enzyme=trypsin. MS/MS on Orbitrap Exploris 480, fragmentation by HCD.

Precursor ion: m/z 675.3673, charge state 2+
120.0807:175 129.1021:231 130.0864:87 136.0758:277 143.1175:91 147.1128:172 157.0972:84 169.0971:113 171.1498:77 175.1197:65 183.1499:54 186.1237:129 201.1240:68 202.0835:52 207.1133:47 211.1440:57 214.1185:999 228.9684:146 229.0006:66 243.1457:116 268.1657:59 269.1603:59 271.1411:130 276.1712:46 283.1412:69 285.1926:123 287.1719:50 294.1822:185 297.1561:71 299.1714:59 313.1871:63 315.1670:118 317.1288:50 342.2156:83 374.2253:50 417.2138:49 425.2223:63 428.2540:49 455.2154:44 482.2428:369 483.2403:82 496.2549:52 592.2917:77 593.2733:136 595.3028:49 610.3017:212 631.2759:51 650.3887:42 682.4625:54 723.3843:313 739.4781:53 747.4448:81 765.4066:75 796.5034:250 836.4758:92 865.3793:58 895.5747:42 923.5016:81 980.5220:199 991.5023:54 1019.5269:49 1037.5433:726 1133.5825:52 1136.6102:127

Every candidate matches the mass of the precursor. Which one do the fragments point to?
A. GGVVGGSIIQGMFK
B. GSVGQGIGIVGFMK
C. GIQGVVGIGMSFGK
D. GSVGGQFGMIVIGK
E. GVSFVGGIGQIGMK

Option A: GGVVGGSIIQGMFK. Compare the matched b and y ions: 13 for A, 3 for B, 2 for C, 1 for D and 2 for E.

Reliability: 99%
What each peak is:
y(1)	147.1128
y(2)	294.1822
y(3)	425.2223
y(4)	482.2428
y(5)	610.3017
y(6)	723.3843
y(7)	836.4758
y(8)	923.5016
y(9)	980.5220
y(10)	1037.5433
y(11)	1136.6102
b(3)	214.1185
b(4)	313.1871
y(1)-H2O	129.1021
y(1)-NH3	130.0864
y(2)-H2O	276.1712
y(5)-NH3	593.2733
y(10)-H2O	1019.5269
b(7)-H2O	496.2549
a(3)	186.1237
a(4)	285.1926
int(GV)	157.0972
int(SI)	201.1240
int(GGS)	202.0835
int(IQG)	299.1714
int(GGSI)	315.1670
int(QGM)	317.1288
immonium F	120.0807